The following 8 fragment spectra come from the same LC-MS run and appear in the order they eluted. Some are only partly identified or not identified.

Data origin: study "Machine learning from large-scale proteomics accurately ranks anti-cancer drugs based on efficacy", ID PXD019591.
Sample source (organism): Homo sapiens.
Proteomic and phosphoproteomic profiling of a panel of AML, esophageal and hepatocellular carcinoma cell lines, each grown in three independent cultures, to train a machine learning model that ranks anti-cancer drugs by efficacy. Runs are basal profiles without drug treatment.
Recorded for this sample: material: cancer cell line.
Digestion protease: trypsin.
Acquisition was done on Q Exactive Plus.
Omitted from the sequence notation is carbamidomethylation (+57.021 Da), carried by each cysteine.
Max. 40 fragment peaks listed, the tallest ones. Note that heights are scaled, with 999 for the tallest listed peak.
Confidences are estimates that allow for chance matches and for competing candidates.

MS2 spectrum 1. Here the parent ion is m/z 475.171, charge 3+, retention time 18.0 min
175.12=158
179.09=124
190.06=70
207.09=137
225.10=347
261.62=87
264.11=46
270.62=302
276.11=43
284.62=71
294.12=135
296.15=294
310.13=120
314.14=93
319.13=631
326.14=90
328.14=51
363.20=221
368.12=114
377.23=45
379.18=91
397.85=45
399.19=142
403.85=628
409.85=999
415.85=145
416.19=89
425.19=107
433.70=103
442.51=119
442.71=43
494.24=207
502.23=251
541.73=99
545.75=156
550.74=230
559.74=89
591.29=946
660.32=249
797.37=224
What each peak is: 175.12 y1+ +R | 363.20 y3+ +ST | 494.24 y4+ +M | 591.29 y5+ +P | 296.15 y5++ | 660.32 y6-H3PO4+ | 797.37 y7-H3PO4+ | 399.19 y7-H3PO4++ | 442.71 y8-H3PO4++ | 207.09 b2-H3PO4+ | 284.62 b5-H3PO4++ | 368.12 b6-H3PO4++ | 442.51 p-H3PO4+++
ID: HS[+79.9663]HSHS[+79.9663]PMSTR
Estimated probability: 75%
Next best: HSHS[+79.9663]HS[+79.9663]PMSTR 25%
Localization is not certain.

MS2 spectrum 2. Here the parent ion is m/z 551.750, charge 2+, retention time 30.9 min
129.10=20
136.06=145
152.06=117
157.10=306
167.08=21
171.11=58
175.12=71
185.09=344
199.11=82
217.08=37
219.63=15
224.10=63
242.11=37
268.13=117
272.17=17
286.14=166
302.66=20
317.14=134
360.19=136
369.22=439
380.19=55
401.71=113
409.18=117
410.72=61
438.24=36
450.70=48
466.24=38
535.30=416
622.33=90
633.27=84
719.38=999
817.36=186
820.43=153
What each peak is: 175.12 y1+ +R | 272.17 y2+ +P | 369.22 y3+ +P | 633.27 y5+ +PS[+79.9663] | 317.14 y5++ | 817.36 y7+ +PS | 409.18 y7++ | 185.09 b2+ +SP | 286.14 b3+ +T | 438.24 y4-H3PO4+ | 535.30 y5-H3PO4+ | 622.33 y6-H3PO4+ | 719.38 y7-H3PO4+ | 360.19 y7-H3PO4++ | 820.43 y8-H3PO4+ | 410.72 y8-H3PO4++ | 450.70 y8-H2O++ | 167.08 b2-H2O+ | 157.10 a2+ | 171.11 internal PT-CO | 199.11 internal PT
ID: SPTPSPS[+79.9663]PPR
Estimated probability: 99%

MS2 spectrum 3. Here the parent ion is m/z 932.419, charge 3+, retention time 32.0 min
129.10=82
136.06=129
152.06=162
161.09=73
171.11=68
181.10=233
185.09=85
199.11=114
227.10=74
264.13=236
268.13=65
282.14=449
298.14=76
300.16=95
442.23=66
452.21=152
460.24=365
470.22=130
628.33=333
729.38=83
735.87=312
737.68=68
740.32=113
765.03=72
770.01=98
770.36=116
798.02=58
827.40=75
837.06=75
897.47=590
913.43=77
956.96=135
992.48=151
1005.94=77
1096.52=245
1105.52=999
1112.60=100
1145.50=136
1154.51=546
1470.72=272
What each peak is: 460.24 y4+ | 628.33 y6+ +PA | 729.38 y7+ +T | 897.47 y9+ +PA | 1112.60 y11+ +SK | 1470.72 y14+ +PCT | 735.87 y14++ | 1005.94 y19++ | 1154.51 y22++ +PEA | 129.10 y1-H2O+ | 442.23 y4-H2O+ | 827.40 y16-H3PO4++ | 913.43 y18-H3PO4++ | 956.96 y19-H3PO4++ | 992.48 y20-H3PO4++ | 1105.52 y22-H3PO4++ | 1145.50 y22-H2O++ | 268.13 b3-H2O+ | 470.22 b5-H2O+ | 161.09 a2+ | 171.11 internal PT-CO | 181.10 internal PT-H2O | 185.09 internal SP | 199.11 internal PT | 227.10 internal PE | 282.14 internal PTT-H2O | 300.16 internal PTT
ID: TSPTTPEASATNS[+79.9663]PCTSKPATPAPSEK
Estimated probability: 85%

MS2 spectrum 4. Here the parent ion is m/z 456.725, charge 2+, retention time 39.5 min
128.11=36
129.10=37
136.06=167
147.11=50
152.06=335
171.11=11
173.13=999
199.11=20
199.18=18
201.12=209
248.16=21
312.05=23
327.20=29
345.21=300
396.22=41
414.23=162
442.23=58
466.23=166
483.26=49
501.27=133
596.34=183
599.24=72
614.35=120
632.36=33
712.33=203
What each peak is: 147.11 y1+ +K | 248.16 y2+ +T | 345.21 y3+ +P | 599.24 y5+ +SS[+79.9663] | 712.33 y6+ +L | 201.12 b2+ +SL | 129.10 y1-H2O+ | 327.20 y3-H2O+ | 414.23 y4-H3PO4+ | 501.27 y5-H3PO4+ | 614.35 y6-H3PO4+ | 173.13 a2+ | 171.11 internal PT-CO | 199.11 internal PT
ID: SLLSS[+79.9663]PTK
Estimated probability: 95%

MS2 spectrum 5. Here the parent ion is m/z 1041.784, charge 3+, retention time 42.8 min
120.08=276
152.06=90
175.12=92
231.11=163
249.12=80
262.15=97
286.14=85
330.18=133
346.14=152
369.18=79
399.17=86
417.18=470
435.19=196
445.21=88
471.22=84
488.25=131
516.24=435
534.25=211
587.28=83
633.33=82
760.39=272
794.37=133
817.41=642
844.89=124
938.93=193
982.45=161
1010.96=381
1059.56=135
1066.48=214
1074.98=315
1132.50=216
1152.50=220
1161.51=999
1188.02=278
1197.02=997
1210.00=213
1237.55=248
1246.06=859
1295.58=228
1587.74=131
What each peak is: 175.12 y1+ +R | 262.15 y2+ +S | 760.39 y8+ | 817.41 y9+ +G | 1059.56 y11+ +NK | 435.19 b4+ | 534.25 b5+ +V | 633.33 b6+ +V | 1587.74 y17-H3PO4+ | 794.37 y17-H3PO4++ | 844.89 y18-H3PO4++ | 938.93 y20-H3PO4++ | 982.45 y21-H3PO4++ | 1010.96 y22-H3PO4++ | 1161.51 y25-H3PO4++ | 1197.02 y26-H3PO4++ | 417.18 b4-H2O+ | 516.24 b5-H2O+ | 231.11 internal FT-H2O | 249.12 internal FT | 120.08 immonium F
ID: ADFTVVAGDEGSSTTGGSS[+79.9663]EENKGPSGSAVSR
Estimated probability: 50%
Next best: ADFTVVAGDEGSSTTGGS[+79.9663]SEENKGPSGSAVSR 35%
Localization is not certain.

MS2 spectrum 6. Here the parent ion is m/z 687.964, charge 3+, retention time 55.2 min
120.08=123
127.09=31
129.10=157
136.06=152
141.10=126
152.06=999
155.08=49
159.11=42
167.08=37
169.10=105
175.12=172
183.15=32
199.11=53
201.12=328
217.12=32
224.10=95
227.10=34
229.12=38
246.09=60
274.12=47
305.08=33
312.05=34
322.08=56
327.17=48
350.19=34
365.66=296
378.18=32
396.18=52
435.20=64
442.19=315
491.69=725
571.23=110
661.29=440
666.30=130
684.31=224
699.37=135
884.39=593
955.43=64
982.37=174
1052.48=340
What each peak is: 175.12 y1+ +R | 435.20 y3+ +ME | 661.29 y5+ +PE | 982.37 y8+ +PGS[+79.9663] | 491.69 y8++ | 229.12 b2+ +DL | 365.66 y6-H3PO4++ | 884.39 y8-H3PO4+ | 955.43 y9-H3PO4+ | 1052.48 y10-H3PO4+ | 201.12 a2+ | 127.09 internal PG-CO | 141.10 internal PA-CO | 155.08 internal PG | 169.10 internal PA | 199.11 internal PT | 227.10 internal PE | 322.08 internal PGS[+79.9663] | 327.17 internal PTGA | 442.19 internal PTGAD | 571.23 internal PTGADE
ID: DLPTGADELPAPGS[+79.9663]PEMER
Estimated probability: 90%

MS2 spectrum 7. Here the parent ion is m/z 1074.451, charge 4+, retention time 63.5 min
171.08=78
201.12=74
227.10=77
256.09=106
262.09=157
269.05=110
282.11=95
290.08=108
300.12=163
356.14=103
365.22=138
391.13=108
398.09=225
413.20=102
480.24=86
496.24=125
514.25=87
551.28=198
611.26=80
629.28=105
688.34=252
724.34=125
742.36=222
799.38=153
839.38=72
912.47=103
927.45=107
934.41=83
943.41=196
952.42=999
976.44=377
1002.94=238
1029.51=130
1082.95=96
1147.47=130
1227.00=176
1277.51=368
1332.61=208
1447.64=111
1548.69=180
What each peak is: 365.22 y3+ +FAK | 480.24 y4+ +D | 551.28 y5+ +A | 688.34 y6+ +H | 1029.51 y9+ +NNL | 1332.61 y12+ +SSE | 1447.64 y13+ +D | 1548.69 y14+ +T | 839.38 y15++ +E | 952.42 y17++ +PE | 1002.94 y18++ +T | 1082.95 y19++ +C | 1147.47 y20++ +E | 269.05 b2+ +S[+79.9663]T | 398.09 b3+ +E | 201.12 y2-NH3+ | 943.41 y17-H2O++ | 171.08 b2-H3PO4+ | 300.12 b3-H3PO4+ | 413.20 b4-H3PO4+ | 514.25 b5-H3PO4+ | 629.28 b6-H3PO4+ | 742.36 b7-H3PO4+ | 799.38 b8-H3PO4+ | 912.47 b9-H3PO4+ | 227.10 internal PE | 262.09 internal TC | 290.08 internal CE | 356.14 internal PEE | 391.13 internal TCE
ID: S[+79.9663]TELTDLGLDSLDNSVTCECTPEETDSSENNLHADFAK
Estimated probability: 60%
Next best: ST[+79.9663]ELTDLGLDSLDNSVTCECTPEETDSSENNLHADFAK 35%
Localization is not certain.

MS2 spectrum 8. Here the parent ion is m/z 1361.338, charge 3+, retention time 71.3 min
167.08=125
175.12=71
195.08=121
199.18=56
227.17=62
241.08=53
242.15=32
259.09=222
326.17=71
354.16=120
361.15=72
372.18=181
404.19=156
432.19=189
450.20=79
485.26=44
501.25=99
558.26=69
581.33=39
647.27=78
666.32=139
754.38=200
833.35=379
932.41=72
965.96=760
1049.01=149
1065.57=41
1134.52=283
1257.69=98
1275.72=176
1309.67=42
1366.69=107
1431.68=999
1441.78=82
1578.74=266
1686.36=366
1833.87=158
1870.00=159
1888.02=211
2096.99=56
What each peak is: 175.12 y1+ +R | 404.19 y3+ +ND | 647.27 y5+ +QD | 833.35 y6+ +W | 932.41 y7+ +V | 1134.52 y9+ +TT | 1431.68 y12+ +PTV | 1578.74 y13+ +F | 1833.87 y16+ +PSA | 965.96 y17++ +P | 259.09 b2+ +EE | 372.18 b3+ +I | 485.26 b4+ +L | 1366.69 b12+ | 1888.02 b17+ | 2096.99 y19-H3PO4+ | 1049.01 y19-H3PO4++ | 1309.67 y24-H3PO4++ | 1686.36 y31-H3PO4++ | 241.08 b2-H2O+ | 354.16 b3-H2O+ | 1870.00 b17-H2O+ | 199.18 internal IL-CO | 227.17 internal IL | 242.15 internal LQ | 558.26 internal PPEPH
ID: EEILQPPEPHPVPPILTPS[+79.9663]PPSAFPTVTTVWQDNDR
Estimated probability: 90%